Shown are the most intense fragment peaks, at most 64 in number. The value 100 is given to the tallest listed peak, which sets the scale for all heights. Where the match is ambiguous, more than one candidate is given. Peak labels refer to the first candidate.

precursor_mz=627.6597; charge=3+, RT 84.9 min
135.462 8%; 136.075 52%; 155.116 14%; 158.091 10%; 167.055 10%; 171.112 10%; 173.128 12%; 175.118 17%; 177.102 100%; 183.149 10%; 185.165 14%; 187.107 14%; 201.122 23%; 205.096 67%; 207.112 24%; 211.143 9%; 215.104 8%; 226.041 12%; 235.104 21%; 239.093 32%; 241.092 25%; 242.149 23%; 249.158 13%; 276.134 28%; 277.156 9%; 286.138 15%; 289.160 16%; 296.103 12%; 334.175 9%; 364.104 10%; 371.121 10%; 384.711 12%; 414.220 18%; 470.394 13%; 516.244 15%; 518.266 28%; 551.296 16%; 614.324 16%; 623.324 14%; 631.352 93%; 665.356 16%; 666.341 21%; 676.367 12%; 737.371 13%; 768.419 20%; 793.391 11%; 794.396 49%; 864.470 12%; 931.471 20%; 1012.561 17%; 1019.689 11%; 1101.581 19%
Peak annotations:
mz,ion
175.118,y1 +R
631.352,y5
768.419,y6 +H
384.711,y6^2+
931.471,y7 +Y
1101.581,y9 +GL
551.296,y9^2+
665.356,y11^2+ +DI
205.096,b2 +GF
276.134,b3 +A
158.091,y1-NH3
614.324,y5-NH3
177.102,a2
171.112,int. IG
249.158,int. YL-CO
277.156,int. YL
286.138,int. DIG
334.175,int. GLY
136.075,immonium Y
Candidate peptides:
1) GFAYLDIGLYHPPVYR [99%]
Formula: C92H129N21O22 | Calculated mass: 1879.9621 Da | Error: -2.6 ppm | Intensity explained: 50% | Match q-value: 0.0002 | Protein match: Anthranilate phosphoribosyltransferase (trpD, A0A0K2G7C8) | Taxon: Nitrospira moscoviensis | Observed mass: 1879.957 Da | Residues whose order the peaks leave open: G1-F2, Y4-L5, D6-I7, G8-L9, P12-Y15

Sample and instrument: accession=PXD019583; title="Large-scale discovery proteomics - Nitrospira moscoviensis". The analysed material came from Nitrospira moscoviensis. The digest was prepared with trypsin. The spectra were recorded on Q Exactive.